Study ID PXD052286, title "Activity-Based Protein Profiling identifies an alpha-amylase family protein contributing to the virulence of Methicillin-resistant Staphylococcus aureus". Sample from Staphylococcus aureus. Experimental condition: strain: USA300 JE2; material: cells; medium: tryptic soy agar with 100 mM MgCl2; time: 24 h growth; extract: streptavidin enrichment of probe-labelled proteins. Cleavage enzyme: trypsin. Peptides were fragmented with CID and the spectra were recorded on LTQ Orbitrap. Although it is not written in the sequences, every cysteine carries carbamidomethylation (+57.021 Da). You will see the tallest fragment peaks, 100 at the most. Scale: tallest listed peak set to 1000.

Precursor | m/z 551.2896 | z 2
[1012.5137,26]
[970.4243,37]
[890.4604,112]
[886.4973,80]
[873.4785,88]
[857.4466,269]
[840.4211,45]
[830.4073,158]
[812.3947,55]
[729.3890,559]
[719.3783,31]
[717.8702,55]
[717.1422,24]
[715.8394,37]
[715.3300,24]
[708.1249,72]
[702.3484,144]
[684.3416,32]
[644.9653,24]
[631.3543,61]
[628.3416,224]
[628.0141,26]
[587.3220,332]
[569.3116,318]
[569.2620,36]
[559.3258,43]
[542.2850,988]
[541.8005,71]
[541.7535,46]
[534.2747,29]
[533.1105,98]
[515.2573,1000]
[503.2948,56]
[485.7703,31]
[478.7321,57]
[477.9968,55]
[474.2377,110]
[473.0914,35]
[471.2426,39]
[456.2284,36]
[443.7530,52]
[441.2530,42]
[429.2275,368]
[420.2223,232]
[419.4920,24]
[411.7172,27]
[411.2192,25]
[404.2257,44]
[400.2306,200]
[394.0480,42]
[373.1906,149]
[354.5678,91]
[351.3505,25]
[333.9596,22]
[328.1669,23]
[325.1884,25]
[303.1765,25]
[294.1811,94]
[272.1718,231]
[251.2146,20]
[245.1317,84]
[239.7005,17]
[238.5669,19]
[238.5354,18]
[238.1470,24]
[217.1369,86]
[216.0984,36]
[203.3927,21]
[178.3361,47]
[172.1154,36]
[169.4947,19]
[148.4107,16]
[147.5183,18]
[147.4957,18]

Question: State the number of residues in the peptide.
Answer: The peptide has 9 residues.

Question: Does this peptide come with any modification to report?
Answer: No, none.

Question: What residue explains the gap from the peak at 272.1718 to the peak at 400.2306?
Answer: Observed difference: 128.0588. Matching residue: glutamine (Q). Residue mass: 128.0586.

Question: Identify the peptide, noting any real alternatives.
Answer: MLQTIDQPR
Confidence: 99%
Could also be: none in contention

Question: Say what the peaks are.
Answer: a_2 (217.14) | b_2 (245.13) | y_2 (272.17) | b_3 (373.19) | y_3 (400.23) | y_7-H2O++ (420.22) | y_7++ (429.23) | b_4-H2O (456.23) | b_4 (474.24) | y_8++ (485.77) | y_4 (515.26) | precursor-H2O++ (542.29) | a_5 (559.33) | b_5-H2O (569.31) | b_5 (587.32) | y_5 (628.34) | b_6-H2O (684.34) | b_6 (702.35) | y_6 (729.39) | b_7-H2O (812.39) | b_7 (830.41) | y_7-NH3 (840.42) | y_7 (857.45)

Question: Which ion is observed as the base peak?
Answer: The peak at m/z 515.2573 belongs to y_4, i.e. the last 4 residues (DQPR), charge 1+.

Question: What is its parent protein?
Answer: Polyribonucleotide nucleotidyltransferase (pnp, Q99UJ8), residues 541 to 549.